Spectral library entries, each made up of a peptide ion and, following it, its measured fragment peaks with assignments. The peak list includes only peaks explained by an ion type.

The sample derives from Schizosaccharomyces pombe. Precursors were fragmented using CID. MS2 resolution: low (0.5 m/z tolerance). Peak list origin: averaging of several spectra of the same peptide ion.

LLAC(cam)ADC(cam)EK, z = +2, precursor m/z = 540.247
199.10 <5%> a2;
227.20 <7%> b2;
298.30 <5%> b3;
418.30 <2%> y3-H2O;
427.10 <20%> y7++;
436.20 <3%> y3;
551.20 <6%> y4;
622.20 <15%> y5;
623.10 <6%> y5 M+1;
782.40 <24%> y6;
853.30 <100%> y7;
854.40 <19%> y7 M+1;
966.50 <3%> y8
P(correct): 0.99

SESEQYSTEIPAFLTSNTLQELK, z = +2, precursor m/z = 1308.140
1023.50 <3%> b9-H2O;
1033.50 <6%> y9;
1041.40 <6%> b9;
1042.60 <2%> b9 M+1;
1136.40 <18%> b10-H2O;
1146.70 <10%> y10;
1147.70 <4%> y10 M+1;
1154.50 <16%> b10;
1155.30 <4%> b10 M+1;
1293.70 <5%> y11;
1444.70 <4%> y13-NH3;
1461.60 <100%> y13;
1469.60 <6%> b13;
1470.60 <2%> b13 M+1;
1574.80 <15%> y14;
1575.90 <5%> y14 M+1;
1582.80 <3%> b14;
1583.70 <1%> b14 M+1;
1703.70 <5%> y15;
1704.80 <3%> y15 M+1;
1804.90 <5%> y16;
1892.10 <2%> y17;
1892.90 <2%> y17 M+1
P(correct): 0.99